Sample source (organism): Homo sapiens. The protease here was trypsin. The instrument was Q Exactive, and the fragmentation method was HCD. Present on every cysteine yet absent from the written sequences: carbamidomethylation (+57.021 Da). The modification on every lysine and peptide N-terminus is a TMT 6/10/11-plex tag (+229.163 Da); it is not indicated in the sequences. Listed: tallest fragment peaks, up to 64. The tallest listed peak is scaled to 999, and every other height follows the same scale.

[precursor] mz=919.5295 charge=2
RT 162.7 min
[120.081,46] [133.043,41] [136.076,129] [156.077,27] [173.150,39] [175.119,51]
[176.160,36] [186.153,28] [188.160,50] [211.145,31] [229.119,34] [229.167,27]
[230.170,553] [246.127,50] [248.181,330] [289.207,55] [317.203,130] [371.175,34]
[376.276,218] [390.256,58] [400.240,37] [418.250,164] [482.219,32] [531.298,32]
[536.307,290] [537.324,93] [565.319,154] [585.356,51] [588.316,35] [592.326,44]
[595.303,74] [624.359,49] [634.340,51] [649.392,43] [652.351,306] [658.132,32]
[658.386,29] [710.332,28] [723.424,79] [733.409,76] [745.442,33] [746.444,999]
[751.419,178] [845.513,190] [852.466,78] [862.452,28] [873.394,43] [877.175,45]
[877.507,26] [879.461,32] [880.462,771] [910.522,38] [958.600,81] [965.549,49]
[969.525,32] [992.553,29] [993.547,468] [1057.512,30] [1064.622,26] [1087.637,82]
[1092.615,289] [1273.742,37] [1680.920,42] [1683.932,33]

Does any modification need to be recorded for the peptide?
No modifications to list.

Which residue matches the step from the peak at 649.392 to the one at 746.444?
The gap equals 97.052 and corresponds to proline (P), which has a residue mass of 97.053.

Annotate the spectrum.
376.28 y1 +K; 536.31 y2 +C; 649.39 y3 +I; 746.44 y4 +P; 845.51 y5 +V; 958.60 y6 +I; 1087.64 y7 +E; 1273.74 y9 +SV; 317.20 b1 +S; 418.25 b2 +T; 565.32 b3 +F; 652.35 b4 +S; 751.42 b5 +V; 880.46 b6 +E; 993.55 b7 +I; 1092.62 b8 +V; 400.24 b2-H2O; 634.34 b4-H2O; 733.41 b5-H2O; 862.45 b6-H2O; 289.21 a1; 390.26 a2; 537.32 a3; 624.36 a4; 723.42 a5; 852.47 a6; 965.55 a7; 1064.62 a8; 910.52 parent-H2O^2; 211.15 int(PI); 229.12 int(VE); 371.18 int(PIC); 120.08 immonium F; 133.04 immonium C(cam); 230.17 tag ion

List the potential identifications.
{"STFSVEIVPICK": 0.99}

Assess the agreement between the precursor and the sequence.
We calculate m/z 919.5285, so the error is +1.1 ppm.

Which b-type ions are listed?
b1, b2, b3, b4, b5, b6, b7 and b8.

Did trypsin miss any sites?
None present.

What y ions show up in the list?
y1, y2, y3, y4, y5, y6, y7 and y9.